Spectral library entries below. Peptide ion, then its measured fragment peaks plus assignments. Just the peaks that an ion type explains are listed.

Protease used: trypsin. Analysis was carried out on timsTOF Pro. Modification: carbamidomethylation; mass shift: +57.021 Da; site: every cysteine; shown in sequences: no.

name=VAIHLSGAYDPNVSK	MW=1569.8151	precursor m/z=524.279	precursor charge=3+
Peak m/z | Abund | ion
302.179 | 82 | b6-H2O^2+
327.128 | 76 | int(DPN)
393.259 | 164 | a4
398.199 | 180 | int(PNVS)
421.255 | 154 | b4
447.251 | 379 | y4
527.280 | 69 | y5-NH3
534.335 | 215 | b5
544.306 | 999 | y5
621.366 | 82 | b6
659.334 | 235 | y6
660.377 | 76 | b7-H2O
678.396 | 218 | b7
721.430 | 297 | a8
749.428 | 369 | b8
Confidence: very high

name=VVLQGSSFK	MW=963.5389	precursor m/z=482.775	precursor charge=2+
Peak m/z | Abund | ion
294.178 | 108 | y2
327.162 | 35 | y6^2+
363.198 | 65 | y3-H2O
379.159 | 53 | int(GSSF)
381.211 | 182 | y3
383.713 | 38 | y7^2+
468.252 | 57 | y4
525.266 | 486 | y5
653.324 | 403 | y6
766.411 | 999 | y7
848.454 | 38 | y8-NH3
865.473 | 190 | y8
Confidence: very high

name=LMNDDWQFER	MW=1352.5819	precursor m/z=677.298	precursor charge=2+
Peak m/z | Abund | ion
245.130 | 61 | b2
304.161 | 43 | y2
345.101 | 35 | int(NDD)
361.119 | 26 | int(MND)
451.228 | 116 | y3
545.198 | 35 | int(DDWQ)
561.277 | 23 | y4-H2O
562.258 | 70 | y4-NH3
572.199 | 51 | b5-NH3
579.285 | 311 | y4
589.231 | 48 | b5
765.365 | 553 | y5
880.392 | 333 | y6
977.401 | 45 | y7-H2O
995.417 | 219 | y7
1091.438 | 199 | y8-H2O
1109.462 | 999 | y8
1223.478 | 26 | y9-NH3
1240.505 | 157 | y9
Confidence: very high

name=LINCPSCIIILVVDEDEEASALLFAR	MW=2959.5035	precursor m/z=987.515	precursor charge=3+
Peak m/z | Abund | ion
344.147 | 54 | int(VDE)
393.223 | 235 | y3
506.307 | 189 | y4
619.390 | 365 | y5
690.428 | 426 | y6
773.875 | 59 | y14-H2O^2+
777.459 | 740 | y7
848.500 | 473 | y8
958.445 | 472 | b8
977.537 | 209 | y9
1071.527 | 750 | b9
1184.613 | 967 | b10
1297.690 | 999 | b11
1396.761 | 710 | b12
1465.667 | 110 | y13
Confidence: very high

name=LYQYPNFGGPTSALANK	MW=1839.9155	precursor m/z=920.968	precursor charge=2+
Peak m/z | Abund | ion
249.157 | 58 | a2
261.154 | 27 | y2
292.126 | 170 | int(YQ)
405.211 | 466 | b3
445.277 | 39 | y4
455.190 | 49 | int(YQY)
540.280 | 174 | a4
568.278 | 103 | b4
603.345 | 45 | y6
762.350 | 33 | b6-NH3
774.387 | 215 | y15-NH3^2+
858.463 | 141 | y9
915.488 | 207 | y10
926.446 | 88 | b7
1273.652 | 999 | y13
1436.715 | 230 | y14
1546.759 | 198 | y15-H2O
1564.780 | 333 | y15
1840.917 | 718 | parent
Confidence: very high